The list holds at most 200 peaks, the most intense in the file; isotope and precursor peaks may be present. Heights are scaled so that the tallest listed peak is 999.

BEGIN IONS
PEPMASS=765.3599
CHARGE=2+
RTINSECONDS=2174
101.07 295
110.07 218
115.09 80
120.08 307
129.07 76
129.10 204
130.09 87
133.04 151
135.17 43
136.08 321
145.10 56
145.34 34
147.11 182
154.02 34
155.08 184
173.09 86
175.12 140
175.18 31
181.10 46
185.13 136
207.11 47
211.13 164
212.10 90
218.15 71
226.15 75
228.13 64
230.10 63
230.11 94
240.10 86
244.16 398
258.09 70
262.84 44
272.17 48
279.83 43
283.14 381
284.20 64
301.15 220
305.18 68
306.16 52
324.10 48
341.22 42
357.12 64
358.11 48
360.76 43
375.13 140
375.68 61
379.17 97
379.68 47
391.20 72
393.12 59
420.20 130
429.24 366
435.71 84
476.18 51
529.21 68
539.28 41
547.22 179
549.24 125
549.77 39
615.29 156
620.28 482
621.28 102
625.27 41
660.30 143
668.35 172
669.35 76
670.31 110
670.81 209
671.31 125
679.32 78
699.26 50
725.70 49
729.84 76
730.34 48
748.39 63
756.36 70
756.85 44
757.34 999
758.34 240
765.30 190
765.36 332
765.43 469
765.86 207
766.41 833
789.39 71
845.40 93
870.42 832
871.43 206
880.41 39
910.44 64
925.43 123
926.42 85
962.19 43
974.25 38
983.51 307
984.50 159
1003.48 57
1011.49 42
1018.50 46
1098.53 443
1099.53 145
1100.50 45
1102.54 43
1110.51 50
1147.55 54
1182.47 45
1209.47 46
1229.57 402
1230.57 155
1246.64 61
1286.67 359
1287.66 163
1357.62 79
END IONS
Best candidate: ATQMDIIHAENMR [fairly high, 90%]
Molecular formula: C62H104N20O21S2 | Theoretical neutral mass: 1528.7126 Da | Precursor mass error: -4.8 ppm | Share of listed intensity explained: 55% | Bond coverage: 12 of 12 | Neutral mass: 1528.705 Da | Order not shown by the fragments: none
Ions assigned:
m/z 101.07: imm Q
m/z 110.07: imm H
m/z 145.10: a2
m/z 155.08: b2-18
m/z 173.09: b2
m/z 175.12: y1
m/z 212.10: TQ-18 internal
m/z 230.11: TQ internal
m/z 283.14: b3-18
m/z 301.15: b3
m/z 306.16: y2
m/z 375.13: QMD internal
m/z 379.17: y6(2+)
m/z 379.68: y6(2+)+i
m/z 420.20: y3
m/z 435.71: y7(2+)
m/z 476.18: TQMD internal
m/z 529.21: b5-18
m/z 547.22: b5
m/z 549.24: y4
m/z 549.77: y9(2+)
m/z 615.29: y10(2+)
m/z 620.28: y5
m/z 621.28: y5+i
m/z 660.30: b6
m/z 670.31: y11-18(2+)
m/z 670.81: y11-17(2+)
m/z 679.32: y11(2+)
m/z 729.84: y12(2+)
m/z 730.34: y12(2+)+i
m/z 756.36: precursor-18(2+)
m/z 756.85: precursor-18(2+)+i
m/z 757.34: y6
m/z 758.34: y6+i
m/z 765.36: precursor(2+)
m/z 765.86: precursor(2+)+i
m/z 870.42: y7
m/z 871.43: y7+i
m/z 910.44: b8
m/z 983.51: y8
m/z 984.50: y8+i
m/z 1098.53: y9
m/z 1099.53: y9+i
m/z 1110.51: b10
m/z 1229.57: y10
m/z 1230.57: y10+i
m/z 1357.62: y11

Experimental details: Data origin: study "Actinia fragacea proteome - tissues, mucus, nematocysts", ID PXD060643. The sample was obtained from Actinia fragacea. Conditions of this sample: material: nematocysts; extract: SDT buffer protein extract, trypsin digest. Digested with trypsin. The instrument in this experiment was Q Exactive HF.